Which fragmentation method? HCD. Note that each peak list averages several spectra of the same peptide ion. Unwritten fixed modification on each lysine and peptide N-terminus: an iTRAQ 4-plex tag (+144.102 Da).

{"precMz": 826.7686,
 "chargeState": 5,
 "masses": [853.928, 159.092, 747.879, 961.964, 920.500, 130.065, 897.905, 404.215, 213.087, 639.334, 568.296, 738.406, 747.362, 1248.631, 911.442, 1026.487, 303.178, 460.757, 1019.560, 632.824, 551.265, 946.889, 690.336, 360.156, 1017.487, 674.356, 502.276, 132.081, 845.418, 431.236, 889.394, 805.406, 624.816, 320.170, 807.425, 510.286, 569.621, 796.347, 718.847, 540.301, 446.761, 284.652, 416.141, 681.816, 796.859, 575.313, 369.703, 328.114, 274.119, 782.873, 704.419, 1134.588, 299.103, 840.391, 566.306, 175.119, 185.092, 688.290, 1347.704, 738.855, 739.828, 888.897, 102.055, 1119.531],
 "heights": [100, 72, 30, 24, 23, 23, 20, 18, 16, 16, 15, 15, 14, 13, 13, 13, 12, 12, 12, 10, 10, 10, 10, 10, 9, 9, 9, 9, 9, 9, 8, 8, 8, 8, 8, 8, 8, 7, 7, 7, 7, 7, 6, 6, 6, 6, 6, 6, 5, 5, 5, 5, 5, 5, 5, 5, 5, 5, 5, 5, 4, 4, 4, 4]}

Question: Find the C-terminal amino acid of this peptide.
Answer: Arginine, i.e. R.

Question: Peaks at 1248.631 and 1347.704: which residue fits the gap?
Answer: Gap: 99.073 | Match: valine (V) | Residue mass: 99.068

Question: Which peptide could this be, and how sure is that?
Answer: ASAGHAVS[Phospho]ITQDDGGADDWETDPDFVNDVSEKEQR
Chance of being right: 95%

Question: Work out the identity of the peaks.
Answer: imm(E) 102.055, imm(W) 159.092, y1 175.119, internal DP-CO 185.092, internal DP 213.087, b5^2 284.652, b2 303.178, b6^2 320.170, internal DPD 328.114, internal PDF 360.156, b7^2 369.703, b8-H3PO4^2 404.215, internal QDDG 416.141, b4 431.236, y6^2 460.757, y7^2 510.286, a5 540.301, b10-H2O^2 551.265, b5 568.296, y13^3 569.621, b11-H3PO4^2 575.313, y9^2 624.816, b12-H3PO4^2 632.824, b6 639.334, y10^2 674.356, b12^2 681.816, internal PDFVND 688.290, b13-H3PO4^2 690.336, y4 704.419, b14-H3PO4^2 718.847, b7 738.406, b15-H3PO4^2 747.362, y11^2 747.879, b16-H3PO4^2 782.873, b15^2 796.347, b15^2+i 796.859, y12^2 805.406, b8-H3PO4 807.425, b17-H3PO4^2 840.391, y13-NH3^2 845.418, y13^2 853.928, b18-H3PO4^2 897.905, y14^2 911.442, y6 920.500, b18^2 946.889, y15^2 961.964, y16-H2O^2 1017.487, y7 1019.560, y16^2 1026.487, b10 1119.531, y8 1134.588, y9 1248.631, y10 1347.704

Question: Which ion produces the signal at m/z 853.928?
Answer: m/z 853.928 = y13^2; the last 13 residues (PDFVNDVSEKEQR), charge 2+.

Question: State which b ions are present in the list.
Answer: b2, b4, b5, b6, b7, b10, b12, b15 and b18.

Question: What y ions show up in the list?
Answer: y1, y4, y6, y7, y8, y9, y10, y11, y12, y13, y14, y15 and y16.